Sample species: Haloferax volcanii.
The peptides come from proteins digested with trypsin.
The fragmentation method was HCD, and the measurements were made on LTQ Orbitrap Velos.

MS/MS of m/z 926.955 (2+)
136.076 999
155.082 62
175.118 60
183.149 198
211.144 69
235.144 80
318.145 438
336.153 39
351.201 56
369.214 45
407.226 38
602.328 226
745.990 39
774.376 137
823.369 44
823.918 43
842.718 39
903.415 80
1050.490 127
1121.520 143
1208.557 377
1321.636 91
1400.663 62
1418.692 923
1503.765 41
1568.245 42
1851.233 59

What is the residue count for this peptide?
The peptide is 17 residues long.

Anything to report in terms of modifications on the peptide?
No modifications to list.

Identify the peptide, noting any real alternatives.
ATYVPISAFEGDNIAER, probability 99%

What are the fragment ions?
136.076 Y immonium; 155.082 b2-18; 175.118 y1; 183.149 internal PI-28; 211.144 internal PI; 318.145 b3-18; 336.153 b3; 369.214 internal PISA; 602.328 y5; 774.376 y7; 903.415 y8; 1050.490 y9; 1121.520 y10; 1208.557 y11; 1321.636 y12; 1400.663 y13-18; 1418.692 y13